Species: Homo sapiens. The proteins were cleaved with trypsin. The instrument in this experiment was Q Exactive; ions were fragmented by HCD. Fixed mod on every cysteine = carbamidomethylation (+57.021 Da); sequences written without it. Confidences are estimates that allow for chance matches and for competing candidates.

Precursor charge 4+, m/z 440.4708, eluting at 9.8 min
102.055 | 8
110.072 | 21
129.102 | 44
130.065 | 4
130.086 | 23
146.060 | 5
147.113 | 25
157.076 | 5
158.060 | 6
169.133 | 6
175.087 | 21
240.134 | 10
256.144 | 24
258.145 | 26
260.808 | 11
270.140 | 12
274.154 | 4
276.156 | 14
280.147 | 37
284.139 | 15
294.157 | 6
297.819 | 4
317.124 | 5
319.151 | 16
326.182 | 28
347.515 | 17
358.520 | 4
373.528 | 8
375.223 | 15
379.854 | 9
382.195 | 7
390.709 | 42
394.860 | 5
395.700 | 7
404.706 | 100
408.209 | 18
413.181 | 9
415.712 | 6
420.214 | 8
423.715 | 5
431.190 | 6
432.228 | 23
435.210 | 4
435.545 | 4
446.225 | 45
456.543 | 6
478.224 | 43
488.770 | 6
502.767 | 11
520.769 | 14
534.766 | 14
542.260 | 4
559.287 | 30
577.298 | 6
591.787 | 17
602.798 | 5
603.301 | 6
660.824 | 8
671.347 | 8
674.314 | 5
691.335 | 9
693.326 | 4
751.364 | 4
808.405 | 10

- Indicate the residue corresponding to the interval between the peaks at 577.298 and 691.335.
  That is a gap of 114.037, so it matches asparagine (N) (residue mass 114.043).

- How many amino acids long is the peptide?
  13 amino acid residues.

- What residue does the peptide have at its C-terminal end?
  Lysine (K)

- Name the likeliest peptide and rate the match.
  RKEQEHM[Oxidation]INW[Oxidation]VEK, highly likely, 90%

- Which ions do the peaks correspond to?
  404.706 -> b6^2+ | 129.102 -> y1-H2O | 478.224 -> b7^2+ | 280.147 -> y4-H2O^2+ | 559.287 -> y4-H2O | 258.145 -> y2-H2O | 147.113 -> y1 | 130.086 -> y1-NH3 | 110.072 -> Imm-H | 591.787 -> b9^2+ | 319.151 -> b7^3+ | 375.223 -> y3 | 534.766 -> b8^2+ | 276.156 -> y2 | 270.140 -> b6^3+ | 808.405 -> b6 | 413.181 -> internal W[Oxidation]VE-H2O | 691.335 -> y5 | 671.347 -> b5 | 102.055 -> Imm-E | 395.700 -> b6-H2O^2+ | 577.298 -> y4 | 431.190 -> internal W[Oxidation]VE | 317.124 -> internal NW[Oxidation] | 674.314 -> y5-NH3 | 394.860 -> b9^3+

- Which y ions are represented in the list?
  y1, y2, y3, y4 and y5.

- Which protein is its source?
  ATP synthase peripheral stalk subunit b, mitochondrial (ATP5PB, P24539), residues 209 to 221.

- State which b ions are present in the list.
  b5, b6, b7, b8 and b9.

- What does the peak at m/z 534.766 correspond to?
  For m/z 534.766, the assignment is b8^2+: the first 8 residues (RKEQEHMI), charge 2+.